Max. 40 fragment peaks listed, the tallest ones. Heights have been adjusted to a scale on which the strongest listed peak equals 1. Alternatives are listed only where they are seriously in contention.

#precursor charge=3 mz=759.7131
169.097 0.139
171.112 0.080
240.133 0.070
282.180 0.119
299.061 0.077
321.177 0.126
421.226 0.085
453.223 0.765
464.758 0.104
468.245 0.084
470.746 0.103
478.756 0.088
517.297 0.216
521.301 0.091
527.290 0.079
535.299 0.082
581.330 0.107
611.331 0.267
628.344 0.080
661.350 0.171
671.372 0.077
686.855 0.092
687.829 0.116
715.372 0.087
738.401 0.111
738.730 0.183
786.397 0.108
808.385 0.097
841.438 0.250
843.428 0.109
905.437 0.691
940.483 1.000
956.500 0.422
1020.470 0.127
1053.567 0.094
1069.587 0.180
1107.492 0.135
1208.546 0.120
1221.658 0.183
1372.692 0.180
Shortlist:
1) GKEKEVDGLLTSDPM(ox)GSPVSSK, 99%
Modifications: oxidation on M15 | Elemental formula: C95H161N25O37S | Calculated monoisotopic mass: 2276.1206 Da | Matched intensity: 58% | Backbone bonds with an ion: 11 of 21 | Source protein: Ataxin-2-like protein (Atxn2l, Q7TQH0) | Order taken from the database: G1-V6, G8-L9, G16-S17, P18-V19, S20-K22
Ion assignments:
y3 321.177
y5 517.297
y7 661.350
y8 808.385
y9 905.437
y9²⁺ 453.223
y10 1020.470
y11 1107.492
y12 1208.546
b6 671.372
b7 786.397
b9 956.500
b9²⁺ 478.756
b10 1069.587
b10²⁺ 535.299
b13 1372.692
b13²⁺ 686.855
y9-CH4SO 841.438
y9-CH4SO²⁺ 421.226
b2-NH3 169.097
int(GL) 171.112

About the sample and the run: Organism(s): Mus musculus. Recorded for this sample: strain: NRAS-mutated mouse melanoma cells; material: cultured melanoma cells; medium: HAM F-12 with 10% fetal bovine serum; extract: anti-ARAF immunoprecipitation, on-bead tryptic digest. Protein digestion was performed with trypsin. Which instrument and fragmentation? Q Exactive HF-X and HCD.